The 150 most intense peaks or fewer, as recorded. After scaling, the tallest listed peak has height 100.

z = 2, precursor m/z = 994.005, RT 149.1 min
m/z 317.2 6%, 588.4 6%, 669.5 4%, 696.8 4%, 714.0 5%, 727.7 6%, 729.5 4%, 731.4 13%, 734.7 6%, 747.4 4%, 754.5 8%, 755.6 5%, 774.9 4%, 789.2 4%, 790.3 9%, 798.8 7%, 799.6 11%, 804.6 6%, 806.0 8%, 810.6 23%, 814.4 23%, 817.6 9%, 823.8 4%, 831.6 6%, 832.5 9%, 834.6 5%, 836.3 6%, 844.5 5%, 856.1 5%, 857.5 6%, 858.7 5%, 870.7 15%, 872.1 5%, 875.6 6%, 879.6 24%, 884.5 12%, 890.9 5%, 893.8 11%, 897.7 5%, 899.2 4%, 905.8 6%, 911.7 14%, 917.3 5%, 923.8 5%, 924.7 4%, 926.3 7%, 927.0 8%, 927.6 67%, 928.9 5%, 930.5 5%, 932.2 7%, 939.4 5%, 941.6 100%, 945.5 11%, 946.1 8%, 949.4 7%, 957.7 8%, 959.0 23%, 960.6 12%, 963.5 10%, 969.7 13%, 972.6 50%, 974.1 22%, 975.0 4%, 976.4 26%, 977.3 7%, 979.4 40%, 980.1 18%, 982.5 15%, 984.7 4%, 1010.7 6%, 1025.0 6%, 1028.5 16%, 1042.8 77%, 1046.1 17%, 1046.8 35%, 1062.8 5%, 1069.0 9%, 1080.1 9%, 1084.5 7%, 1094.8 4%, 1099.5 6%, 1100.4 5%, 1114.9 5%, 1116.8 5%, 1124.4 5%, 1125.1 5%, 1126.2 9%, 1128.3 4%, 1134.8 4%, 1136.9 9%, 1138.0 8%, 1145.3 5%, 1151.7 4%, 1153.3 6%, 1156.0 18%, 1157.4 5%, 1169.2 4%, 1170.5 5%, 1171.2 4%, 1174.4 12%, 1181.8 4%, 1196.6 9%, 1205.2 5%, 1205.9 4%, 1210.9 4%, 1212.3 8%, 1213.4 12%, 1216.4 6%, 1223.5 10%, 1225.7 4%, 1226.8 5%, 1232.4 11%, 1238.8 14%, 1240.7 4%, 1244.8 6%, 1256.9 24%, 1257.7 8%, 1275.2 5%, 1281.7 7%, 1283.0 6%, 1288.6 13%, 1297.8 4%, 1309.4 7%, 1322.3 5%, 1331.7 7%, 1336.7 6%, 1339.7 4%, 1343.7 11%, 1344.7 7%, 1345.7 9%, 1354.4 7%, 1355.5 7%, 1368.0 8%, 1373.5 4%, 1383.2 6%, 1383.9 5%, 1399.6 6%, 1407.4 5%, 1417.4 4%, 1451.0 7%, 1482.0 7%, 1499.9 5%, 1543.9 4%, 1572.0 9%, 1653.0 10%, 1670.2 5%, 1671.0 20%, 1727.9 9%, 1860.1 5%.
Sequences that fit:
1. (carb)-WEEGGETLTPSLDLVGKI [85%]
2. another sequence or form [15%]
Molecular formula: C88H139N21O31
Monoisotopic mass: 1985.9946 Da
Intensity explained: 36%
Backbone bonds with an ion: 10 of 17
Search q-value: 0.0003
Taxon: Bacillus subtilis
Residues the ladder does not order: G4-E6, P10-L12, D13-L14, K17-I18
Peak assignments: 731.4 = b6 | 804.6 = a7 | 814.4 = b7-H2O | 832.5 = b7 | 870.7 = y17-H2O++ | 879.6 = y17++ | 923.8 = y9-H2O | 927.6 = b8-H2O | 941.6 = y9 | 945.5 = b8 | 1028.5 = b9-H2O | 1042.8 = y10 | 1046.8 = b9 | 1156.0 = y11 | 1238.8 = y12-H2O | 1256.9 = y12 | 1257.7 = y12 isotope | 1343.7 = b12 | 1344.7 = b12 isotope | 1368.0 = y13-H2O | 1482.0 = y15-H2O | 1499.9 = y15 | 1572.0 = b14 | 1653.0 = b15-H2O | 1671.0 = b15 | 1727.9 = b16

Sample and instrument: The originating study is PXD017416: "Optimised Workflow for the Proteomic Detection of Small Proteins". The sample was sourced from Bacillus subtilis subsp. subtilis str. 168. Conditions of this sample: strain: 168 trp+; material: cells; extract: Lys-C digest; method: LTQ Orbitrap Elite, CID. MS/MS fragmentation: CID. MS2 resolution: low (0.5 m/z tolerance).